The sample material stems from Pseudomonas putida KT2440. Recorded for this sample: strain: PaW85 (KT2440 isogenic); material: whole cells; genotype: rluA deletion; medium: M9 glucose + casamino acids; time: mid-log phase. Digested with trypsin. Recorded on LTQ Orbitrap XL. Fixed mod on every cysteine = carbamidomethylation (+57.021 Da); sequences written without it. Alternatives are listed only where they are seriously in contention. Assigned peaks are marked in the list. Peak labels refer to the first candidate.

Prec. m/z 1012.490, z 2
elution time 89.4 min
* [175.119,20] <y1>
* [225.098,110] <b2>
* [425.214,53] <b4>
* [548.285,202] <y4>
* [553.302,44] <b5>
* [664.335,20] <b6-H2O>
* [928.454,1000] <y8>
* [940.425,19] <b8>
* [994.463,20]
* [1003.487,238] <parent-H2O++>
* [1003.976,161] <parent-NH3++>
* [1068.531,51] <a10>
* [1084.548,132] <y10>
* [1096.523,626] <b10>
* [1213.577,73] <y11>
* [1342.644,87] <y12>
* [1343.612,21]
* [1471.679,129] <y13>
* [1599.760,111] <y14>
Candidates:
- HSSIKEEEGVPPADEMIR [firm]
Mods: none | Calculated mass: 2022.9681 Da | Matched intensity: 99% | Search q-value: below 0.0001 | Protein match: DNA-binding stress protein (dps, Q88NJ7) | Taxon: Pseudomonas putida | Observed mass: 2022.965 Da | Order not fixed by the main ion series: H1-S2, S3-I4, G9-V10, P11-D14, E15-I17